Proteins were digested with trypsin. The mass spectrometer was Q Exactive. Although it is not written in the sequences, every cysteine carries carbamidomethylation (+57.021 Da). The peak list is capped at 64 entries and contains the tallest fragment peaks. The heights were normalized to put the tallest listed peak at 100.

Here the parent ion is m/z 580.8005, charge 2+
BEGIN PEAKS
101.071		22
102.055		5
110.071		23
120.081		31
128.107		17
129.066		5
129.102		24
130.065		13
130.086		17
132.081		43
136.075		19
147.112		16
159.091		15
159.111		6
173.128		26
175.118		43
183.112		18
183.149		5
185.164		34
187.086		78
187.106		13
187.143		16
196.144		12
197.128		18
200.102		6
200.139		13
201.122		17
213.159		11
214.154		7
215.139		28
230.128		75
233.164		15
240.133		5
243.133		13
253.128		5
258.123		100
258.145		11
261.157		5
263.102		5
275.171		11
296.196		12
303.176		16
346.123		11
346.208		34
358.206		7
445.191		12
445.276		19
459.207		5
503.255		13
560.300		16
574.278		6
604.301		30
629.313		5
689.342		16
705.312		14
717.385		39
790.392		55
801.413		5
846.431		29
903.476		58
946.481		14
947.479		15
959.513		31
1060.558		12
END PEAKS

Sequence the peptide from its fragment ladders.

Converting the precursor at m/z 580.8005 (2+) to neutral mass gives 1159.586 Da.

y series, read from the C-terminus, starting from water plus a proton (19.018):
y1 147.112: +128.094 = K
y2 275.171: +128.059 = Q
y3 346.208: +71.037 = A
y4 445.276: +99.068 = V
y5 560.300: +115.024 = D
y6 689.342: +129.042 = E
y7 790.392: +101.050 = T
y8 903.476: +113.084 = L/I
Beyond the last y ion, up to the whole peptide (MH+): 257.12 = a gap that fits A + W, or E + K, or E + Q (order open)

That gives {257.12}LTEDVAQK; these steps do not settle the rest. Each L may be isoleucine.

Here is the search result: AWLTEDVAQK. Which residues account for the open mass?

257.12 = AW (calculated 257.116)
Calculated mass 1159.587 Da; observed 1159.586 Da.

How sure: 0.99
Ions assigned:
101.071	imm. Q
102.055	imm. E
129.102	y1-H2O
130.086	y1-NH3
147.112	y1
159.091	imm. W
230.128	a2
258.123	b2
258.145	y2-NH3
275.171	y2
346.123	internal TED
346.208	y3
445.191	internal TEDV
445.276	y4
459.207	internal LTED
560.300	y5
689.342	y6
790.392	y7
903.476	y8